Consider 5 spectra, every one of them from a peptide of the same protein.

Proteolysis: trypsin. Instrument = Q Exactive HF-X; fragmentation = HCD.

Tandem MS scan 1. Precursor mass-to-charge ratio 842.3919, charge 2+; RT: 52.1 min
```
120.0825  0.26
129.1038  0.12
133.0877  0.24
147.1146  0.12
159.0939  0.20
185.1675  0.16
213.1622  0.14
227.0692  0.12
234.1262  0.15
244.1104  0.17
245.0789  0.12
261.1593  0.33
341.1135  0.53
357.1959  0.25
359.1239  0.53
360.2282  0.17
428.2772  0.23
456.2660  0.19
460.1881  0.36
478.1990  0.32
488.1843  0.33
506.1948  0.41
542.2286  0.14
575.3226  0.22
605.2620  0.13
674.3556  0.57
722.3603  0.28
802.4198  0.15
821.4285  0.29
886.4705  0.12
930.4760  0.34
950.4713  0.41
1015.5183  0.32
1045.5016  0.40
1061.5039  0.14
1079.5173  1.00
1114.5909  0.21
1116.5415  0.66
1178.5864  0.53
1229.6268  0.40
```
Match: EDNFVEEVM[+15.9949]SQVNK
Est. probability: 99%
Interpreted peaks: 1079.5173 y9 | 341.1135 b3-18 | 1178.5864 y10 | 359.1239 b3 | 506.1948 b4 | 950.4713 y8 | 488.1843 b4-18 | 261.1593 y2 | 478.1990 a4 | 1015.5183 y9-64 | 821.4285 y7 | 722.3603 y6 | 120.0825 imm. F | 575.3226 y5 | 1114.5909 y10-64 | 360.2282 y3 | 1061.5039 y9-18 | 605.2620 b5 | 245.0789 b2 | 886.4705 y8-64 | 147.1146 y1 | 129.1038 y1-18 | 227.0692 b2-18

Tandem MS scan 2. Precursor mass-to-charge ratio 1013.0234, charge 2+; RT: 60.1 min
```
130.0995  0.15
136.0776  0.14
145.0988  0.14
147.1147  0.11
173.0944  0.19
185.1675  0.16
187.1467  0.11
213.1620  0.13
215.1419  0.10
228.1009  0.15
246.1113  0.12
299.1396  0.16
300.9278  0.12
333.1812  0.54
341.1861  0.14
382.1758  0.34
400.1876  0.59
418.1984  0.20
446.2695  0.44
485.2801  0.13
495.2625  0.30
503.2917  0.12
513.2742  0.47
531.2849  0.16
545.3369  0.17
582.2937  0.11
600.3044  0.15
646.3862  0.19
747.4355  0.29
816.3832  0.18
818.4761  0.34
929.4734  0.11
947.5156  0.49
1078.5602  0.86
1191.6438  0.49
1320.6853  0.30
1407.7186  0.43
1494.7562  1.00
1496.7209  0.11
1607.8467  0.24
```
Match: TASGTISSEIMEATTVIGEK
Est. probability: 99%
Interpreted peaks: 1494.7562 y14 | 1078.5602 y10 | 400.1876 b5-18 | 333.1812 y3 | 947.5156 y9 | 1191.6438 y11 | 513.2742 b6-18 | 446.2695 y4 | 1407.7186 y13 | 818.4761 y8 | 1320.6853 y12 | 747.4355 y7 | 1607.8467 y15 | 418.1984 b5 | 646.3862 y6 | 173.0944 b2 | 816.3832 b9-18 | 545.3369 y5 | 299.1396 b4-18 | 185.1675 internal VI-28 | 531.2849 b6 | 600.3044 b7-18 | 228.1009 internal SGT-18 | 145.0988 a2 | 213.1620 internal VI | 503.2917 a6 | 246.1113 internal SGT | 187.1467 internal TI-28 | 147.1147 y1 | 929.4734 b10-18 | 215.1419 internal TI

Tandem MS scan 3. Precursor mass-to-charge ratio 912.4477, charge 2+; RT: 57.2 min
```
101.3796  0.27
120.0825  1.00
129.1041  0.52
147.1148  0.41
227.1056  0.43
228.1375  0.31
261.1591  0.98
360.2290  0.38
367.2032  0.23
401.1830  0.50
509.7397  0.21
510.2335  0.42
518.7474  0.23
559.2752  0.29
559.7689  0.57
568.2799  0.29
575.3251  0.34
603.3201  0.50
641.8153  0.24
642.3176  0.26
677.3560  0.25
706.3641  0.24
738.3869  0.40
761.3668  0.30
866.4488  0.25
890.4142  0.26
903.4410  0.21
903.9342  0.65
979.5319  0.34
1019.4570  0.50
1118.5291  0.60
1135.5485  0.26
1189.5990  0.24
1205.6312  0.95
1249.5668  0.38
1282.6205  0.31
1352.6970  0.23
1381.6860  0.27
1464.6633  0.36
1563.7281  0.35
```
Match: REDNFVEEVMSQVNK
Est. probability: 99%
Interpreted peaks: 120.0825 imm. F | 261.1591 y2 | 903.9342 p-17^2 | 1118.5291 b9 | 559.7689 b9^2 | 129.1041 y1-18 | 401.1830 b3 | 1019.4570 b8 | 510.2335 b8^2 | 147.1148 y1 | 1249.5668 b10 | 360.2290 y3 | 1464.6633 b12 | 1563.7281 b13 | 575.3251 y5 | 228.1375 internal QV | 761.3668 b6 | 890.4142 b7 | 706.3641 y6 | 903.4410 p-18^2
Another precursor seems to contribute: APDSEVAGHATVFVFPELQSGNIGYK/3 at m/z 911.80, with 367.2032 y3 | 738.3869 y7 | 866.4488 y8 | 979.5319 y9 | 1135.5485 b12 | 1205.6312 y11 | 1282.6205 b13 | 1352.6970 y12 | 1381.6860 b14

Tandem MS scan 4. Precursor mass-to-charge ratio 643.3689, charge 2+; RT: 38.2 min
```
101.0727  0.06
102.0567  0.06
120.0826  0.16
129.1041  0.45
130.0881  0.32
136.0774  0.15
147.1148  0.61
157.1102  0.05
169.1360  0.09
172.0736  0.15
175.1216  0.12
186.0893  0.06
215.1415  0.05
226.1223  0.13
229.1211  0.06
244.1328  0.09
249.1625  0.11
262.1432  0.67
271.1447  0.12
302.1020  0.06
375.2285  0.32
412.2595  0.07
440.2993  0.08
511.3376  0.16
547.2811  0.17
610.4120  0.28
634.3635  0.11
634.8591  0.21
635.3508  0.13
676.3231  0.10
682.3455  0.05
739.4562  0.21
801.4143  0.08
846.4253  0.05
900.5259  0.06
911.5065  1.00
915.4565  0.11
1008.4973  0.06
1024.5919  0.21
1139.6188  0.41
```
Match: RALVAVEGDIDK
Est. probability: 99%
Interpreted peaks: 911.5065 b9 | 262.1432 y2 | 147.1148 y1 | 129.1041 y1-18 | 1139.6188 b11 | 375.2285 y3 | 130.0881 y1-17 | 610.4120 b6 | 1024.5919 b10 | 739.4562 b7 | 634.8591 p-17^2 | 547.2811 y5 | 511.3376 b5 | 634.3635 p-18^2 | 676.3231 y6 | 244.1328 y2-18 | 440.2993 b4 | 102.0567 imm. E | 229.1211 internal VE | 302.1020 internal EGD | 846.4253 y8

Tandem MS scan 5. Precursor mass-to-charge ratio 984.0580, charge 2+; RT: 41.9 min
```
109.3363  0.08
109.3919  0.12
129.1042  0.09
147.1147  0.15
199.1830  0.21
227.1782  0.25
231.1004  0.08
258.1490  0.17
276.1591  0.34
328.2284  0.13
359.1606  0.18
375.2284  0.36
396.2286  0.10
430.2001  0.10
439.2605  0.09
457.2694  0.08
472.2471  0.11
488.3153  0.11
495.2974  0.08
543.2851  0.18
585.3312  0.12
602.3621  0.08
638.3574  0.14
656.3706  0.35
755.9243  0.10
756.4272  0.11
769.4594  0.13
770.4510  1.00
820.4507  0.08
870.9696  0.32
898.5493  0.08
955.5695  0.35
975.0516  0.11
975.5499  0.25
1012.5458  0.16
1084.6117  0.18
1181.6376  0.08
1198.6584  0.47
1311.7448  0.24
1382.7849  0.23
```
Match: ILTEQALNEGKPANIVEK
Est. probability: 99%
Interpreted peaks: 770.4510 y7 | 1198.6584 y11 | 375.2284 y3 | 656.3706 b6 | 955.5695 y9 | 276.1591 y2 | 870.9696 y16^2 | 227.1782 b2 | 975.5499 p-17^2 | 1311.7448 y12 | 1382.7849 y13 | 199.1830 a2 | 1084.6117 y10 | 359.1606 internal TEQ | 258.1490 y2-18 | 1012.5458 b9 | 147.1147 y1 | 638.3574 b6-18 | 328.2284 b3 | 769.4594 b7 | 585.3312 b5 | 756.4272 y14^2 isotope | 975.0516 p-18^2 | 472.2471 internal LTEQ | 488.3153 y4 | 755.9243 y14^2 | 430.2001 internal TEQA | 396.2286 internal PANI | 439.2605 b4-18 | 129.1042 y1-18 | 602.3621 y5 | 820.4507 y15^2 | 1181.6376 y11-17 | 898.5493 y8 | 231.1004 internal TE | 457.2694 b4 | 495.2974 internal PANIV

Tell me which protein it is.
Elongation factor Ts (tsf, A0AAW9JZS4, Carnobacterium maltaromaticum).

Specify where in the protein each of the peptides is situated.
RALVAVEGDIDK (25-36), TASGTISSEIMEATTVIGEK (116-135), ILTEQALNEGKPANIVEK (208-225), REDNFVEEVMSQVNK (279-293), EDNFVEEVMSQVNK (280-293).

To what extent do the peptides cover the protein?
Coverage = 65/293 residues = 22%.